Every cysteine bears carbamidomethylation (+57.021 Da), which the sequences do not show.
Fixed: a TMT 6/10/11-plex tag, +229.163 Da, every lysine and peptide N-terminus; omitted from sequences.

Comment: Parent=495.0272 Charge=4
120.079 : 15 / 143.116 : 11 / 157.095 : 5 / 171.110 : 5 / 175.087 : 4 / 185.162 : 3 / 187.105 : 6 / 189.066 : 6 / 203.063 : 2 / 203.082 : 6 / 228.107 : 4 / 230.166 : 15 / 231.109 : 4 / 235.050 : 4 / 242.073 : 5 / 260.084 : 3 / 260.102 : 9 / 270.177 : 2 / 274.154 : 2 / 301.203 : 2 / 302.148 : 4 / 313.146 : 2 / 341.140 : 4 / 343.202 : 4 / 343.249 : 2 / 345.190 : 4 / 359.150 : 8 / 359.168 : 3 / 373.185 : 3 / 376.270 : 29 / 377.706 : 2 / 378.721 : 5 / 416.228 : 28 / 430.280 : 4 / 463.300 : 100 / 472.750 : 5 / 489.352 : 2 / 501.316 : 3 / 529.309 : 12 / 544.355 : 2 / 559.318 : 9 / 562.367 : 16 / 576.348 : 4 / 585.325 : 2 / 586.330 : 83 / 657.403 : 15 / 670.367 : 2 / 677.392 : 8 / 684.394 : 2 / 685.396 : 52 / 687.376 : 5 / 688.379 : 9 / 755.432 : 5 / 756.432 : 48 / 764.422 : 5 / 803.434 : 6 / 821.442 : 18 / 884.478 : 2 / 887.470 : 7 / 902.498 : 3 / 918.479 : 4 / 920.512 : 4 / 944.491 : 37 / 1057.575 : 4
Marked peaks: y1 +K (376.270); y2 +S (463.300); y3 +V (562.367); y4 +D (677.392); y5 +S (764.422); y6 +G (821.442); y7 +V (920.512); b1 +A (301.203); b2 +D (416.228); b3 +I (529.309); b4 +G (586.330); b5 +V (685.396); b6 +A (756.432); b7 +M (887.470); b8 +G (944.491); b9 +I (1057.575); y3-H2O (544.355); y6-H2O (803.434); y7-H2O (902.498); y12-H2O²⁺ (687.376); a3 (501.316); a5 (657.403); internal-IG-CO (143.116); internal-GV (157.095); internal-IG (171.110); internal-AM-CO (175.087); internal-VS (187.105); internal-MG (189.066); internal-SD (203.063); internal-AM (203.082); internal-GSD-H2O (242.073); internal-GSD (260.084); internal-AMG (260.102); internal-IGV (270.177); internal-VAM (302.148); internal-VGSD (359.150); internal-GVAM (359.168); internal-AMGI (373.185); whole tag (230.166)
Suggested sequence: ADIGVAMGIVGSDVSK
Probability correct: 99%
Next best: nothing close
Molecular formula: C80[13C]8H151N19[15N]2O27S
Error: -11.2 ppm
Share of listed intensity explained: 85%
Protein match: Sodium/potassium-transporting ATPase subunit alpha-1 (Atp1a1, Q8VDN2)
Precursor neutral mass: 1976.080 Da

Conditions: In terms of species, the sample is from Mus musculus. Sample conditions: run type: fraction series; material: striatum; mixed conditions: vehicle + L-dopa and sitagliptin + L-dopa; fraction: fraction 07. Digestion enzyme: trypsin. Fragmentation was carried out by HCD, with Orbitrap Exploris 240 as the instrument.